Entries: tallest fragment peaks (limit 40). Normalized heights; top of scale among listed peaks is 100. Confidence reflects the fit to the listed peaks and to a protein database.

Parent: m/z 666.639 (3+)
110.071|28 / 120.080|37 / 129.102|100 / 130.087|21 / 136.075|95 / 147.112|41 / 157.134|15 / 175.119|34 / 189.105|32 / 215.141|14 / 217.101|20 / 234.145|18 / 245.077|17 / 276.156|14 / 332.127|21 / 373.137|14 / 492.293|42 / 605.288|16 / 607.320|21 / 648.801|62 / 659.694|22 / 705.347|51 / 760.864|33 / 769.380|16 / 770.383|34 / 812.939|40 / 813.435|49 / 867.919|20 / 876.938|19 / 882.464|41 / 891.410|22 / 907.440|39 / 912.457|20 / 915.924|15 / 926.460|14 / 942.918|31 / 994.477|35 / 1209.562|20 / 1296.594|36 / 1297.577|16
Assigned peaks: 175.119 (y1), 492.293 (y4), 607.320 (y5), 770.383 (y6), 907.440 (y7), 994.477 (y8), 1209.562 (y10), 605.288 (y10 2+), 1296.594 (y11), 648.801 (y11 2+), 705.347 (y12 2+), 769.380 (y13 2+), 891.410 (y15 2+), 942.918 (y16 2+), 217.101 (b2), 332.127 (b3), 760.864 (y13-NH3 2+), 189.105 (a2), 245.077 (int(DE)), 373.137 (int(DEQ)), 110.071 (imm(H)), 120.080 (imm(F)), 136.075 (imm(Y))
Sequence: LCDEQLSSQSHYDFGLR, 99%
Elemental formula: C85H128N24O30S | Bond coverage: 13 of 16 | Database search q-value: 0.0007

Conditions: Species in the dataset: Homo sapiens and Mus musculus. Sample details: strain: C57BL/6; material: cerebellum; genotype: wild type; extract: whole tissue lysate (8 M urea); method: Orbitrap Exploris 480. Enzyme: trypsin. Note that fragmentation was by HCD.